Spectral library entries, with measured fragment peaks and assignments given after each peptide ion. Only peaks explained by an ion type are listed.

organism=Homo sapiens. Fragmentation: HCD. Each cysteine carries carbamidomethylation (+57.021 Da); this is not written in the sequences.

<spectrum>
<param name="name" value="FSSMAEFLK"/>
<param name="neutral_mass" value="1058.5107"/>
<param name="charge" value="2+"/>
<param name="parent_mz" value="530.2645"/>
<Mz>120.081 129.103 130.087 147.113 201.088 207.114 217.098 235.108 259.108 260.198 277.117 304.130 332.129 348.157 407.267 419.164 536.312 607.347 738.390 825.423 912.451</Mz>
<intensity>100 10 4 10 5 41 10 12 2 4 2 8 2 12 16 3 11 21 11 21 15</intensity>
<label>"Imm-F" "y1-H2O" "y1-NH3" "y1" "AE internal" "a2" "b2-H2O" "b2" "EF-H2O internal" "y2" "EF internal" "b3-H2O" "MAE internal" "AEF internal" "y3" "SMAE internal" "y4" "y5" "y6" "y7" "y8"</label>
</spectrum>
Confidence: 99%

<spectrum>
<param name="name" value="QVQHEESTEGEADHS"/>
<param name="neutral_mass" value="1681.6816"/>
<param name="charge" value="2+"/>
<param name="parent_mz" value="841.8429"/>
<Mz>210.124 225.097 228.133 243.108 253.093 324.130 356.188 358.135 429.172 476.221 493.243 605.266 615.236 664.252 744.276 780.809 789.322 832.843 833.335 932.356 1043.402 1061.401 1327.508 1440.575</Mz>
<intensity>3 6 2 13 3 3 4 10 5 6 3 5 13 10 4 6 4 40 100 11 3 10 10 5</intensity>
<label>"b2-H2O" "y2-H2O" "b2" "y2" "DH internal" "ADH internal" "b3" "y3" "y4" "b4-NH3" "b4" "b5-NH3" "y6" "y12(2+)" "y7" "b14-NH3(2+)" "b14(2+)" "parent-H2O(2+)" "parent-NH3(2+)" "y9" "y10-H2O" "y10" "y12" "b13"</label>
</spectrum>
Confidence: 90%